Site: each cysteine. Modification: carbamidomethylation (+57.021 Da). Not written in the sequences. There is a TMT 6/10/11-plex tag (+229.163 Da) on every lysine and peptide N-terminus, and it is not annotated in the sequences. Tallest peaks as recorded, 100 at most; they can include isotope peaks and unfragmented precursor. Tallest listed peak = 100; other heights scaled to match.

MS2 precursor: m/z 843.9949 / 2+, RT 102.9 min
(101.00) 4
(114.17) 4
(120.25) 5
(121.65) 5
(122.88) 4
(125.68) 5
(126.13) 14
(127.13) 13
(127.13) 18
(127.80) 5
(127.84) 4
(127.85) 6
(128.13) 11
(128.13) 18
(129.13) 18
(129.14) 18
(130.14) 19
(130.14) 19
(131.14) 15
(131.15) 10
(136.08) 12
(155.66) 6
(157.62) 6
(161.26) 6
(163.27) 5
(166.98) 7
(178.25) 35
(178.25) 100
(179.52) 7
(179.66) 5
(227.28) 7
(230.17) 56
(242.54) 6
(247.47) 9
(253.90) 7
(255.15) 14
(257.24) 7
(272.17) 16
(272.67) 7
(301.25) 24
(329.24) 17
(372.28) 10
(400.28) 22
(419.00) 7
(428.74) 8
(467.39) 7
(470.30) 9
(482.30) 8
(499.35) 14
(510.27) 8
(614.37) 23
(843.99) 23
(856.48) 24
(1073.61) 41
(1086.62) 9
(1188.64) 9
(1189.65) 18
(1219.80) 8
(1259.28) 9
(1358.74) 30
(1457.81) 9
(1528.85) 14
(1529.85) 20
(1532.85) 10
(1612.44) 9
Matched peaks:
272.17	y2
1073.61	y9
1188.64	y10
1358.74	y12
329.24	b1
400.28	b2
499.35	b3
614.37	b4
856.48	b6
1189.65	b9
255.15	y2-NH3
301.25	a1
372.28	a2
843.99	prec^2+
136.08	Y immonium
230.17	tag ion
126.13	reporter ion
127.13	reporter ion
127.13	reporter ion
128.13	reporter ion
128.13	reporter ion
129.13	reporter ion
129.14	reporter ion
130.14	reporter ion
130.14	reporter ion
131.14	reporter ion
131.15	reporter ion
Proposed sequence: VAVDNQYLGLIPR
How sure: confident
Chemical formula: C74[13C]4H128N19[15N]O21 | Calculated monoisotopic mass: 1685.9667 Da | Precursor mass error: +5.0 ppm | Bonds covered: 7 of 12 | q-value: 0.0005 | Source protein: RNA binding S1 domain protein (Dhaf_2903, B8FYK3) | Protein's organism: Desulfitobacterium hafniense | Peptide ends: one end was not made by the enzyme

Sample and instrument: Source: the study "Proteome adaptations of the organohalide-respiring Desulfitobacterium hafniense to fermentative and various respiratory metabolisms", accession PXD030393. Biological source: Desulfitobacterium hafniense DCB-2. Recorded for this sample: strain: DCB-2; material: cells; extract: OFF-Gel peptide fraction; fraction: 06. Protein cleavage by trypsin. Acquisition: HCD on Orbitrap Fusion Lumos.